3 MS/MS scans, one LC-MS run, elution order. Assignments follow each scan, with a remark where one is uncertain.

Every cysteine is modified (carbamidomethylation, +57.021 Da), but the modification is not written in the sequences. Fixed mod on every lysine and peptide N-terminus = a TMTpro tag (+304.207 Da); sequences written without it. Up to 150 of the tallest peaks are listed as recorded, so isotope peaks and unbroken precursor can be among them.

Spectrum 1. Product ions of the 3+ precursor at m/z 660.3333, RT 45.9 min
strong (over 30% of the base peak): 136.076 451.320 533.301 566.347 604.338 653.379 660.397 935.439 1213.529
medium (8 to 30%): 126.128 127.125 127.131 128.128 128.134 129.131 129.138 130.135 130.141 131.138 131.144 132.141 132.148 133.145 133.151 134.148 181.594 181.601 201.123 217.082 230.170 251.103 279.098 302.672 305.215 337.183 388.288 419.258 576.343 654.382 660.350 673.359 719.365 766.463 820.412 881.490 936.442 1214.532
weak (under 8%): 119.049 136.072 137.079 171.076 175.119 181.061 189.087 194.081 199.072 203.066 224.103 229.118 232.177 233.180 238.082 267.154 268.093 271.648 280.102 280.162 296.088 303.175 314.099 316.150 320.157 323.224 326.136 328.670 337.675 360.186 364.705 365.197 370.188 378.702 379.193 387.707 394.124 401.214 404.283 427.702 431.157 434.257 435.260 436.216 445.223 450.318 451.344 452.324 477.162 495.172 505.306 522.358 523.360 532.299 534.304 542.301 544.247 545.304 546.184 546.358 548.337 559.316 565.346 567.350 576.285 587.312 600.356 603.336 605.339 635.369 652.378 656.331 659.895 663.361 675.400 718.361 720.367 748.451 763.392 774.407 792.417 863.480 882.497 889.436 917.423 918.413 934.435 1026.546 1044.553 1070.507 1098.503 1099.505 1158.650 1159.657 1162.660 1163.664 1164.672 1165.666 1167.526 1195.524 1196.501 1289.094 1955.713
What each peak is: y1 451.320; y2 566.347; y3 653.379; y4 766.463; y5 881.490; y6 1044.553; b1 419.258; b2 533.301; b3 604.338; b4 719.365; b5 820.412; b6 935.439; b7 1098.503; b8 1213.529; y2-H2O 548.337; y3-H2O 635.369; y4-H2O 748.451; y5-H2O 863.480; y6-H2O 1026.546; b3-NH3 587.312; b6-H2O 917.423; b6-NH3 918.413; b8-H2O 1195.524; b8-NH3 1196.501; a2 505.306; a3 576.343; a5 792.417; a7 1070.507; int. S(+27.99)T-CO 189.087; int. S(+27.99)T-H2O 199.072; int. LS 201.123; int. SD 203.066; int. S(+27.99)T 217.082; int. DL 229.118; int. DY-CO 251.103; int. DY 279.098; int. DLS 316.150; int. DYD 394.124; int. S(+27.99)TDY 495.172; Imm-Y 136.076; whole tag 305.215; tag reporter 126.128; tag reporter 127.125; tag reporter 127.131; tag reporter 128.128; tag reporter 128.134; tag reporter 129.131; tag reporter 129.138; tag reporter 130.135; tag reporter 130.141; tag reporter 131.138; tag reporter 131.144; tag reporter 132.141; tag reporter 132.148; tag reporter 133.145; tag reporter 133.151; tag reporter 134.148; Imm-Y M+1 137.079; int. DY M+1 280.102; y1 M+1 452.324; b2 M+1 534.304; y2 M+1 567.350; b3 M+1 605.339; y3 M+1 654.382; b4 M+1 720.367; y5 M+1 882.497; b6 M+1 936.442; b7 M+1 1099.505; b8 M+1 1214.532
Sequences that fit:
  NNAS(+27.99)TDYDLSDK (prob. 85%)
Calculated monoisotopic mass: 1977.9777 Da
Explained intensity: 76%
Cleavages seen: 11 of 11
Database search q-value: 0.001

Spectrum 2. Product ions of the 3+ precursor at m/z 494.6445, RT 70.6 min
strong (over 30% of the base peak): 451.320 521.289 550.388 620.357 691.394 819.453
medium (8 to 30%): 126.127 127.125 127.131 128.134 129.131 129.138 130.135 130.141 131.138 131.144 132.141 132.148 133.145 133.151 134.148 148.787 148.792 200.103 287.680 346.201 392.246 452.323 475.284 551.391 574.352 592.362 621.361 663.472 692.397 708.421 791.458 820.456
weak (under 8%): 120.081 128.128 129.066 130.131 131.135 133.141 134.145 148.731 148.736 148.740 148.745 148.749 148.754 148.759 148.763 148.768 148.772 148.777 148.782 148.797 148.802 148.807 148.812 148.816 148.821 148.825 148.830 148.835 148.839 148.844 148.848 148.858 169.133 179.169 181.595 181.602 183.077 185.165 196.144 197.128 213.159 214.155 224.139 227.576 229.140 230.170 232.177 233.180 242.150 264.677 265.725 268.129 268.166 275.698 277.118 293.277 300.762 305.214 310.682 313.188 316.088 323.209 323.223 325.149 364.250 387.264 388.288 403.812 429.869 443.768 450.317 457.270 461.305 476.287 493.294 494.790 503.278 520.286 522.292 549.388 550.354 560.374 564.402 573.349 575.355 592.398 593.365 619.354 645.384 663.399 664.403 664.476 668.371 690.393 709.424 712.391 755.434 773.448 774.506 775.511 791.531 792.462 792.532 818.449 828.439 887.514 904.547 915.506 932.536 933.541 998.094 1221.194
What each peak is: y1 451.320; y2 550.388; y2 2+ 275.698; y3 663.472; y4 791.531; b1 392.246; b2 521.289; b3 620.357; b4 691.394; b5 819.453; b6 932.536; y4-NH3 774.506; b2-H2O 503.278; b6-NH3 915.506; a1 364.250; a3 592.362; a4 663.399; a5 791.458; a6 904.547; int. LV-CO 185.165; int. AQ 200.103; int. LV 213.159; int. QL-CO 214.155; int. QL 242.150; int. AQL 313.188; whole tag 305.214; tag reporter 126.127; tag reporter 127.125; tag reporter 127.131; tag reporter 128.128; tag reporter 128.134; tag reporter 129.131; tag reporter 129.138; tag reporter 130.131; tag reporter 130.135; tag reporter 130.141; tag reporter 131.135; tag reporter 131.138; tag reporter 131.144; tag reporter 132.141; tag reporter 132.148; tag reporter 133.141; tag reporter 133.145; tag reporter 133.151; tag reporter 134.145; tag reporter 134.148; y1 M+1 452.323; b2 M+1 522.292; y2 M+1 551.391; a3 M+1 593.365; b3 M+1 621.361; a4 M+1 664.403; y3 M+1 664.476; b4 M+1 692.397; y4-NH3 M+1 775.511; a5 M+1 792.462; y4 M+1 792.532; b5 M+1 820.456; b6 M+1 933.541
Sequences that fit:
  ST(+27.99)VAQLVK (prob. 85%)
Calculated monoisotopic mass: 1480.9110 Da
Explained intensity: 77%
Cleavages seen: 7 of 7
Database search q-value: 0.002
Protein match: ATP synthase F(1) complex subunit alpha, mitochondrial (Atp5f1a, Q03265)
Protein's organism: Mus musculus

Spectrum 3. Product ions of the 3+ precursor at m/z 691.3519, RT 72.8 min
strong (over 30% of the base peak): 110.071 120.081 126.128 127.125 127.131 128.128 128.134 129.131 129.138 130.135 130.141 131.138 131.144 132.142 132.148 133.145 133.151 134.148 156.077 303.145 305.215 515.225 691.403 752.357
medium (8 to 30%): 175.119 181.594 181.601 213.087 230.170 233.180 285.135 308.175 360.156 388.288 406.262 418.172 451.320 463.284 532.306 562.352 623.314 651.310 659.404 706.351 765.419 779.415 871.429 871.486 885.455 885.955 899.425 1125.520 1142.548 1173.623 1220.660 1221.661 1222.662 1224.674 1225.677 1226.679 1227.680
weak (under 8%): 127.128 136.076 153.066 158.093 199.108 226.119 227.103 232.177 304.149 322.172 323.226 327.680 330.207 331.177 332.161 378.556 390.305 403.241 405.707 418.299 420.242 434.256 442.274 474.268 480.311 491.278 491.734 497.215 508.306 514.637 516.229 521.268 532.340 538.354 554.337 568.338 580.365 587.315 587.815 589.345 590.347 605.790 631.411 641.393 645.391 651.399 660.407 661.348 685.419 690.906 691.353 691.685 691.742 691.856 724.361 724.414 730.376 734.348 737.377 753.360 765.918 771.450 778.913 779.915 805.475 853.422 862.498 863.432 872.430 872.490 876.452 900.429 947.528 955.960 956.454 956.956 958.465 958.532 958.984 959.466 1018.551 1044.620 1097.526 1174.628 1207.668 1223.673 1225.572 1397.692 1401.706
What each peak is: -
Sequences that fit: unassigned

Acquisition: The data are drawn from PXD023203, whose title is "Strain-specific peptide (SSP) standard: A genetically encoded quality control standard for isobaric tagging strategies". Sample organism: Mus musculus. A TMTpro 16-plex reference sample built from liver proteomes of eight genetically divergent mouse strains serves as a standard to measure reporter-ion interference, using peptides carrying strain-specific missense variants. The same mixed standard was injected in triplicate with three acquisition methods (high-resolution MS2, SPS-MS3, real-time-search MS3), each with and without FAIMS ion mobility. Conditions of this sample: material: liver; mixed channels: liver from 8 mouse strains (129S1/SvImJ, A/J, C57BL/6J, CAST/EiJ, NOD/ShiLtJ, NZO/HlLtJ, PWK/PhJ, WSB/EiJ). Proteins were cut into peptides with trypsin. Instrument and fragmentation method: Orbitrap Eclipse, HCD.